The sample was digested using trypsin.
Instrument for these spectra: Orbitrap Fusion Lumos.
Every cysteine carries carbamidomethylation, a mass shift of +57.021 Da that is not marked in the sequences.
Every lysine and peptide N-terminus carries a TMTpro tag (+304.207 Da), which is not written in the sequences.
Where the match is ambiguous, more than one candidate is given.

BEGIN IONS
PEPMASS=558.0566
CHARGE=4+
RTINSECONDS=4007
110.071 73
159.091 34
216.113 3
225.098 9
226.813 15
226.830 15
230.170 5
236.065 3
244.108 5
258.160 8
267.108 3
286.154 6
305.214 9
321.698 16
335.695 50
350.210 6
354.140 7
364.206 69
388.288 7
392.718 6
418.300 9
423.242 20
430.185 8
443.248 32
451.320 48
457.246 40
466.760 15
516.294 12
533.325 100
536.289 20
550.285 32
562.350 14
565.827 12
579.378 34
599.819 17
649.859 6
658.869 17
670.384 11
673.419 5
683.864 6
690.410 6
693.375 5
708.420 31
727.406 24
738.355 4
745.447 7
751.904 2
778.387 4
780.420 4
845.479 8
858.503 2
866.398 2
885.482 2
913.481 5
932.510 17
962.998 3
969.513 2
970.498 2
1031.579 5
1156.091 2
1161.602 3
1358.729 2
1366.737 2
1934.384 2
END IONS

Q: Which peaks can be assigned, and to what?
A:
110.071 imm(H)
159.091 imm(W)
216.113 int. GW-28
225.098 int. SH
244.108 int. GW
258.160 int. WV-28
267.108 int. HE
286.154 int. WV
305.214 whole tag
335.695 b3^2+
354.140 int. SHE
364.206 b4^2+
418.300 b1
423.242 y4^2+
430.185 int. GWW
451.320 y1
457.246 b5^2+
466.760 y5^2+
516.294 y6^2+
533.325 b2
550.285 b6^2+
562.350 y2-17
565.827 y7^2+
579.378 y2
599.819 b7^2+
649.859 y8-18^2+
658.869 y8^2+
670.384 b3
683.864 b9-18^2+
690.410 y3-18
708.420 y3
727.406 b4
751.904 y9^2+
780.420 y10^2+
845.479 y4
913.481 b5
932.510 y5
1031.579 y6

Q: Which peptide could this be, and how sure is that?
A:
1) LDHGWWVVSHEQK - firm, 99%

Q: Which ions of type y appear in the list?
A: y1, y2, y3, y4, y5, y6, y7, y8, y9 and y10.

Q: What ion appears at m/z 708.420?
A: mz=708.420; ion=y3; description=the last 3 residues (EQK), charge 1+